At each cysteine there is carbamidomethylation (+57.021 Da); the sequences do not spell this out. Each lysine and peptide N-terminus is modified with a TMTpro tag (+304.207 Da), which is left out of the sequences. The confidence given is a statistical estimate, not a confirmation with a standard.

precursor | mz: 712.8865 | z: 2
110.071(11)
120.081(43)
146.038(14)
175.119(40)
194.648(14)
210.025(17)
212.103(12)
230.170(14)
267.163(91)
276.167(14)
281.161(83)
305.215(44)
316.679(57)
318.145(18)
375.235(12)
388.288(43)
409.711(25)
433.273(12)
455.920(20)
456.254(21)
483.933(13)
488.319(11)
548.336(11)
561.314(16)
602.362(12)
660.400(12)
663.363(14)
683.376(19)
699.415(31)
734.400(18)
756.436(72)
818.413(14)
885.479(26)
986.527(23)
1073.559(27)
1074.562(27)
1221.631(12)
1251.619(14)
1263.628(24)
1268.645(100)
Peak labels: 305.215 tag ion; 120.081 imm(F); 175.119 y1; 433.273 b1; 660.400 b3
Plausible peptides:
- QVQVCPSFR	probable, 90%
Modifications: only the fixed ones | Formula: C56[13C]7H102N16[15N]2O17S | Calculated monoisotopic mass: 1423.7567 Da | Intensity explained: 14% | Source protein: BAI1-associated protein 3 (Baiap3, Q80TT2) | Species: Mus musculus | Observed mass: 1423.758 Da

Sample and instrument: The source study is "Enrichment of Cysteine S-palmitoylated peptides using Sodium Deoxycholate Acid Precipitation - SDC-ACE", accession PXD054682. Species listed for the study: Acyrthosiphon pisum and Mus musculus. Sample conditions: material: tissue membrane protein fraction (pooled TMT mix of six tissues); tmt channels: kidney, heart, brain, liver, brown adipose tissue, white adipose tissue (2 replicates each), tissue mixture; extract: SDC-ACE enriched de-palmitoylated peptides; method: TMTpro labelling, high pH RP fractionation, Orbitrap Exploris 480, HCD; fraction: high pH fraction 04. The proteins had been digested by trypsin. The data were collected using HCD fragmentation.